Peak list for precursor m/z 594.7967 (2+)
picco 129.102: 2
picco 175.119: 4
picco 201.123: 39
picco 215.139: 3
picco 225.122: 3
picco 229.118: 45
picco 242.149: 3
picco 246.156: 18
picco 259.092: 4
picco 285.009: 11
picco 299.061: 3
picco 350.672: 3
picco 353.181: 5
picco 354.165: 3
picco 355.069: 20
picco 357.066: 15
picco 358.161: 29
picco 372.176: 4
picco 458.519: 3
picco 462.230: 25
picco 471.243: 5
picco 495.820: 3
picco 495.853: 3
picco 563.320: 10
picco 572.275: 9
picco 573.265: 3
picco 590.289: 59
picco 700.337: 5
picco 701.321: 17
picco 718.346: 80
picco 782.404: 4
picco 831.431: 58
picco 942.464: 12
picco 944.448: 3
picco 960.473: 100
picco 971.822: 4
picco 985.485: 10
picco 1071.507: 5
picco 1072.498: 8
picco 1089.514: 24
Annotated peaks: y1 at 175.119; a2 at 201.123; b2 at 229.118; int. LQ at 242.149; y2 at 246.156; int. EE at 259.092; y6-H2O(2+) at 350.672; int. EEL-H2O at 354.165; b3 at 358.161; int. EEL at 372.176; y4 at 462.230; b4 at 471.243; y5-H2O at 572.275; y5-NH3 at 573.265; y5 at 590.289; y6-H2O at 700.337; y6-NH3 at 701.321; y6 at 718.346; y7 at 831.431; y8-H2O at 942.464; y8 at 960.473; y9-H2O at 1071.507; y9-NH3 at 1072.498; y9 at 1089.514
Candidate sequences: {"VEELQQSEAR": 0.99}
Molecular formula: C48H81N15O20 | Calculated monoisotopic mass: 1187.5782 Da | Explained intensity: 85% | Backbone bonds with an ion: 8 of 9 | Protein's organism: Spironucleus salmonicida | Neutral mass: 1187.579 Da

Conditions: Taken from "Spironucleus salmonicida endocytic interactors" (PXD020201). The biological material was derived from Spironucleus salmonicida. Conditions of this sample: extract: native anti-HA co-immunoprecipitation eluate. Enzymatic digestion was performed using trypsin. Acquisition instrument: Orbitrap Fusion Lumos.